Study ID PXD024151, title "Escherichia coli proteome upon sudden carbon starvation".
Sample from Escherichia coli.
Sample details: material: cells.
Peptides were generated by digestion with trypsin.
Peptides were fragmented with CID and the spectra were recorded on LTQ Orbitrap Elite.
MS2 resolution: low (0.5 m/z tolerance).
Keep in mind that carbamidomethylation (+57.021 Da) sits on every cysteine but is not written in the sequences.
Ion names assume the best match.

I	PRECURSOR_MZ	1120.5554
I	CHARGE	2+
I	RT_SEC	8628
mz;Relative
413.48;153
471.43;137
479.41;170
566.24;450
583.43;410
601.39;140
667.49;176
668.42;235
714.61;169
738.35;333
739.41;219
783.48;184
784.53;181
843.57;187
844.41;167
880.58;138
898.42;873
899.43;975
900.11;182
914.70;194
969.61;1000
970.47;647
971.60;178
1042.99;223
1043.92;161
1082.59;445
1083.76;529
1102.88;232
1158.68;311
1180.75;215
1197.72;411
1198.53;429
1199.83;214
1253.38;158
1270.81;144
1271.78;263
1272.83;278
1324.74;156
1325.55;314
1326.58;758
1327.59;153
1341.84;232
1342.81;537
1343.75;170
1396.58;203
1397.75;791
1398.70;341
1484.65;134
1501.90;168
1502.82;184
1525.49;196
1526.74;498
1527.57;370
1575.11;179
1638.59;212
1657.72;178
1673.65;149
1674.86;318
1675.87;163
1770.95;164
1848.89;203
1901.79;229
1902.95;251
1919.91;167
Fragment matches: 479.41 y5+; 566.24 y6+; 583.43 b6-H2O+; 601.39 b6+; 667.49 y7+; 714.61 b7+; 738.35 y8+; 843.57 b8+; 880.58 y9-H2O+; 898.42 y9+; 914.70 b9+; 969.61 y10+; 970.47 y10+ isotope; 1082.59 y11+; 1158.68 b11+; 1197.72 y12+; 1271.78 b12+; 1324.74 b13-H2O+; 1326.58 y13+; 1327.59 y13+ isotope; 1342.81 b13+; 1343.75 b13+ isotope; 1397.75 y14+; 1398.70 y14+ isotope; 1484.65 b14-H2O+; 1502.82 b14+; 1526.74 y15+; 1527.57 y15+ isotope; 1657.72 b16-NH3+; 1674.86 b16+; 1675.87 b16+ isotope; 1770.95 y17+; 1848.89 b18+; 1919.91 b19+
Peptide call: GLSVLMLEAQ(deam)DLACATSSASSK - fairly high
Modifications: deamidation on Q10
Chemical formula: C92H158N24O36S2
Precursor error: +11.2 ppm
Bond coverage: 15 of 21
Protein match: Aerobic glycerol-3-phosphate dehydrogenase (glpD, P13035)
Organism: Escherichia coli
Observed mass: 2239.096 Da
Residues whose order the peaks leave open: G1-L5, S20-K22